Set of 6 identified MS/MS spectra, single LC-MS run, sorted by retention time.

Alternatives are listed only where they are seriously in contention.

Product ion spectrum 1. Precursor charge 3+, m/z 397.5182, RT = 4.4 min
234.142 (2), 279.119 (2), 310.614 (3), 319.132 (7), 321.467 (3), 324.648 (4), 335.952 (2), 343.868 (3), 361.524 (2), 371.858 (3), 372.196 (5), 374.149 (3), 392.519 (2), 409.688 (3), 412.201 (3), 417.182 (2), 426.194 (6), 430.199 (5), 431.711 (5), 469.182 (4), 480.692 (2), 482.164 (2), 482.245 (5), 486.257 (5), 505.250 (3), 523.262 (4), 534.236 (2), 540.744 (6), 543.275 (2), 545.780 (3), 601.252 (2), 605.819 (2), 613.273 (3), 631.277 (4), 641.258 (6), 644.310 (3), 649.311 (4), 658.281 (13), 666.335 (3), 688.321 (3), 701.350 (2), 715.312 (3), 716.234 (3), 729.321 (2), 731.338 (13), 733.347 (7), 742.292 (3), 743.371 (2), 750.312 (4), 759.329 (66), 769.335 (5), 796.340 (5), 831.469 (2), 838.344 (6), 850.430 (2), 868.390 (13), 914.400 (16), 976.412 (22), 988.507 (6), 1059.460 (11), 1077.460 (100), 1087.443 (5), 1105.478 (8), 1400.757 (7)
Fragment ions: {"y2": 319.132, "y4": 534.236, "y6++": 324.648, "y9": 976.412, "y10": 1077.460, "b4": 486.257, "b5": 543.275, "b10++": 505.250, "y10-H2O": 1059.460, "int(TDRG)": 430.199}
Candidate: ITDRGGGSQHY
Estimated confidence: secure

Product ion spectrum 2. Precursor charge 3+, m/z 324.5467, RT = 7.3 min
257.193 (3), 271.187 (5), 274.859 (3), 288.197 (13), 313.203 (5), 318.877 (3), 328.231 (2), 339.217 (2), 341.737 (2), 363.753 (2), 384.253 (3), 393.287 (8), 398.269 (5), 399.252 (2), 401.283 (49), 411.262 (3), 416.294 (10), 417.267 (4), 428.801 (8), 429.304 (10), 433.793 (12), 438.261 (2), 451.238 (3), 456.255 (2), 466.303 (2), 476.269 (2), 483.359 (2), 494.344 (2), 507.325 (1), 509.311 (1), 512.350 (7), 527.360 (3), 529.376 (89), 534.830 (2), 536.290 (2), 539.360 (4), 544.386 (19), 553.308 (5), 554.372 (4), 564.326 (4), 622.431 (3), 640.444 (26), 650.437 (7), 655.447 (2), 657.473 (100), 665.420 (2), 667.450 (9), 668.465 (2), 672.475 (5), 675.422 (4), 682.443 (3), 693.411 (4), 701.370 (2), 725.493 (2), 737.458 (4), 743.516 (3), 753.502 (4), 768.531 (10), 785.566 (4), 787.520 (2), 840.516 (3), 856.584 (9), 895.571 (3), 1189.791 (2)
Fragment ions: {"y2": 288.197, "y3": 401.283, "y4": 529.376, "y5": 657.473, "y6": 785.566, "y6++": 393.287, "y7": 856.584, "y7++": 428.801, "b7": 840.516, "y3-NH3": 384.253, "y4-NH3": 512.350, "y5-NH3": 640.444, "y6-NH3": 768.531, "precursor-NH3+++": 318.877, "int(KK)": 257.193, "int(AKK)": 328.231}
Candidate: DAKKKLRL
Estimated confidence: secure

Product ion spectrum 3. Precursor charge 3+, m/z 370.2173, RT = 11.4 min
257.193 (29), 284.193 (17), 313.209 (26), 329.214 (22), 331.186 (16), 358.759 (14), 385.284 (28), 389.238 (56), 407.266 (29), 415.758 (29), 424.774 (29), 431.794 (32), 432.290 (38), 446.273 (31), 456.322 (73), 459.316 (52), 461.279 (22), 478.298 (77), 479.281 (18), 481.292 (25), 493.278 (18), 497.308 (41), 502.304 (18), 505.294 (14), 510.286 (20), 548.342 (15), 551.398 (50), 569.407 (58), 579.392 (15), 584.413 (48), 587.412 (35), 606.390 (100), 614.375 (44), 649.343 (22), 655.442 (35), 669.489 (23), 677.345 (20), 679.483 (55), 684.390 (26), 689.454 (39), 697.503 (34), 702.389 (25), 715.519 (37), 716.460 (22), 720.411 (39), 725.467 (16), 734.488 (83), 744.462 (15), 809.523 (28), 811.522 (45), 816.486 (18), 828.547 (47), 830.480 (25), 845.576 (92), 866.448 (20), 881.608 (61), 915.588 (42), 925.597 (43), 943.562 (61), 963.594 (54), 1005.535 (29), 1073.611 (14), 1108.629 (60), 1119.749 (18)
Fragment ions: {"y3": 407.266, "y4": 478.298, "y5": 606.390, "y6": 734.488, "y7++": 431.794, "y8++": 497.308, "b6": 702.389, "b7": 830.480, "b8": 943.562, "y4-NH3": 461.279, "b6-H2O": 684.390, "precursor": 1108.629, "int(KKK)": 385.284, "int(KKKA)": 456.322}
Candidate: DMKKKAKLF
Estimated confidence: secure

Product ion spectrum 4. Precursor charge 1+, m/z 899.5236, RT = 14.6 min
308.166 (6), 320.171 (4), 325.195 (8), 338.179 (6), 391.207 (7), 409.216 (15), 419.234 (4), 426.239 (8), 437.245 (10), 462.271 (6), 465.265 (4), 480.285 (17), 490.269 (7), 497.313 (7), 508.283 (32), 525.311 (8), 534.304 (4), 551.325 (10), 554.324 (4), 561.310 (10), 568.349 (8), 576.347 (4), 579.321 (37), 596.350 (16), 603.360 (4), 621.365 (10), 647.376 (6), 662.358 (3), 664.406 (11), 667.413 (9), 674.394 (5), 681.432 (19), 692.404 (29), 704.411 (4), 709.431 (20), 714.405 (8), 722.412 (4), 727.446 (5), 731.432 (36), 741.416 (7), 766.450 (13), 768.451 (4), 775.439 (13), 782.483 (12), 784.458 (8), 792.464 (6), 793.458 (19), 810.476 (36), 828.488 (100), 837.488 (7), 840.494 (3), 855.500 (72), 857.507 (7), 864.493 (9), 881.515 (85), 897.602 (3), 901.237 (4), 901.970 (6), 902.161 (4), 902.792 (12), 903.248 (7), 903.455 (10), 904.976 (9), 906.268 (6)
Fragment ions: {"y7": 731.432, "y8": 828.488, "b3": 325.195, "b4": 426.239, "b5": 525.311, "b6": 596.350, "b7": 709.431, "b8": 810.476, "y7-NH3": 714.405, "b4-NH3": 409.216, "b5-NH3": 508.283, "b6-NH3": 579.321, "b7-NH3": 692.404, "b8-H2O": 792.464, "b8-NH3": 793.458, "a5": 497.313, "a6": 568.349, "a7": 681.432, "a8": 782.483, "precursor-H2O": 881.515}
Candidate: APRTVALTA
Estimated confidence: secure

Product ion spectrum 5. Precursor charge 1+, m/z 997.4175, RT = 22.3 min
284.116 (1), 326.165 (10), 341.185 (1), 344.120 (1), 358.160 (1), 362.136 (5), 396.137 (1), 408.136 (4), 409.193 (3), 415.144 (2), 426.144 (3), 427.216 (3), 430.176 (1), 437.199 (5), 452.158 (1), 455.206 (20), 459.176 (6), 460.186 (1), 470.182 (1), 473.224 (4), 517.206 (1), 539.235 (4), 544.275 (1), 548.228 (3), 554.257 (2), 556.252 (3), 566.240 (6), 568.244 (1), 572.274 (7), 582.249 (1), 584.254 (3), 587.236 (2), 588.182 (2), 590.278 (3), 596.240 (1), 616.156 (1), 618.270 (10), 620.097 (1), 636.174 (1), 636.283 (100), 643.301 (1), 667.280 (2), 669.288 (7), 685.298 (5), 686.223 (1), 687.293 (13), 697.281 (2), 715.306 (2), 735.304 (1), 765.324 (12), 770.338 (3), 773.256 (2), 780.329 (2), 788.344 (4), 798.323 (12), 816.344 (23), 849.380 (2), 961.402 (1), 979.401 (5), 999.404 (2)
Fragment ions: {"y3": 426.144, "y4": 539.235, "y5": 636.283, "y6": 765.324, "b3": 362.136, "b4": 459.176, "b5": 572.274, "b6": 687.293, "b7": 816.344, "y3-H2O": 408.136, "y5-H2O": 618.270, "b5-H2O": 554.257, "b6-H2O": 669.288, "b7-H2O": 798.323, "a5": 544.275, "a7": 788.344, "precursor-H2O": 979.401, "int(PID)": 326.165, "int(IDE)": 358.160, "int(EPID)": 455.206, "b4 13C": 460.186}
Candidate: MTEPIDEY
Estimated confidence: secure

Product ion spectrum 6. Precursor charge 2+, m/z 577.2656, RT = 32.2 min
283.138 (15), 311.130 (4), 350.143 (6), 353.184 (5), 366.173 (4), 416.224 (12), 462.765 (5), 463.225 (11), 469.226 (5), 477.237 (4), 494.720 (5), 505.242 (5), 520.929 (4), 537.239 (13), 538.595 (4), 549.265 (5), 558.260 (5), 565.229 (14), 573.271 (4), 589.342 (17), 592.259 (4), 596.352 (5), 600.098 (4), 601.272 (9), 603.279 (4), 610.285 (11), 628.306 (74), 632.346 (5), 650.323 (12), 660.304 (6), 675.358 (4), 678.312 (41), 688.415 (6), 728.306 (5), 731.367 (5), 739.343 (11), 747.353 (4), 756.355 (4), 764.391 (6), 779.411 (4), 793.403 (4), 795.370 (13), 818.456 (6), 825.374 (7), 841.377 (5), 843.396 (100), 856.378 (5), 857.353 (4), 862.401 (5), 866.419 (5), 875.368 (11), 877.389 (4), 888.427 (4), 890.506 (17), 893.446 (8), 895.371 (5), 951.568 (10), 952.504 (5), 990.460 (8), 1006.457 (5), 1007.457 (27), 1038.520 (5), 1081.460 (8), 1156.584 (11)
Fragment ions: {"y3": 416.224, "y5": 628.306, "y6": 756.355, "y7": 843.396, "y8": 1006.457, "b2": 311.130, "b7": 875.368, "b8++": 494.720, "y5-H2O": 610.285, "y6-NH3": 739.343, "y7-H2O": 825.374, "b7-H2O": 857.353, "a2": 283.138, "int(PDH)": 350.143, "int(DHL)": 366.173, "int(PDHL)": 463.225}
Candidate: FYSQPDHLF
Estimated confidence: secure

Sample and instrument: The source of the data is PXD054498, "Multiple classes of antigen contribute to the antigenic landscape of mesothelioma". Taxon: Homo sapiens. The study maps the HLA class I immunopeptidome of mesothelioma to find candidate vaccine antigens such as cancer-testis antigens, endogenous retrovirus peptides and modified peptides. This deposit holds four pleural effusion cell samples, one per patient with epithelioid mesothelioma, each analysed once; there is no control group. Note that the peptides were measured with no protease digestion. The spectra were recorded on Bruker Daltonics timsTOF series.